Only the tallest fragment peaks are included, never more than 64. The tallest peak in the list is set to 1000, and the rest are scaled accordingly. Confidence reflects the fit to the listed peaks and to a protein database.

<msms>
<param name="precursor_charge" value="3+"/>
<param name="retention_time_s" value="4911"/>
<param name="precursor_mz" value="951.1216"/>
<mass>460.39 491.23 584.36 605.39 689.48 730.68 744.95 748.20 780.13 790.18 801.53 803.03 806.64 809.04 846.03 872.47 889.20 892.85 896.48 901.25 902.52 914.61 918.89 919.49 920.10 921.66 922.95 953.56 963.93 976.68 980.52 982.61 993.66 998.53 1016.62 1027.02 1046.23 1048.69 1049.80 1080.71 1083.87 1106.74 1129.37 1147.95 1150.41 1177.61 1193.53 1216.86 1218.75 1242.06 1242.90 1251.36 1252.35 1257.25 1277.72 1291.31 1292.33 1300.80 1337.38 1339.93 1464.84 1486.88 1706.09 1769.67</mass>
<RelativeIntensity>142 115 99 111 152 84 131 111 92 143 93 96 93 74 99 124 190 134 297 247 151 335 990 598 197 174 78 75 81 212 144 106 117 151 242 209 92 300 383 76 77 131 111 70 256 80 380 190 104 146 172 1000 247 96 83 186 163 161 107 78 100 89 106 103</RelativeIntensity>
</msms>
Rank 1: DHVDSSLFDPYDELAVEPSHVHKSK 90%
PTMs: none
Calculated monoisotopic mass: 2850.3461 Da
Precursor mass error: -1.1 ppm
Backbone bonds with an ion: 7 of 24
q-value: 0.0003
Protein's organism: Haloferax volcanii
Measured neutral mass: 2850.343 Da
Order taken from the database: D1-D4, S5-L7, F8-D9, P10-L14, P18-K25
Fragment assignments: 918.89 y16++; 919.49 y8; 1049.80 y18++; 1193.53 y21++; 1048.69 y9; 1016.62 b9; 1291.31 y23-H2O++; 998.53 b9-H2O; 460.39 y8++; 1218.75 y11; 1147.95 y10

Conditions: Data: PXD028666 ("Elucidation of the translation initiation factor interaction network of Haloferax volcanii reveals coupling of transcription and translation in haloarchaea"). Species of origin: Haloferax volcanii. The study maps the protein-protein interaction network of archaeal translation initiation factors and RNA polymerase subunits in Haloferax volcanii. N-terminally His6-tagged baits were overproduced in deletion or wild-type strains, affinity isolated under high salt, and co-isolated proteins identified by LC-MS/MS, with DHFR-overproducing and empty-vector strains as negative controls, in three biological replicates. Conditions of this sample: material: cytoplasmic extract, nickel affinity eluate; extract: His6-tag co-affinity isolation, tryptic digest. Cleaved with trypsin. MS2 spectra: CID, acquired on LTQ Orbitrap Velos. The fragment scans are low resolution (about ±0.5 m/z).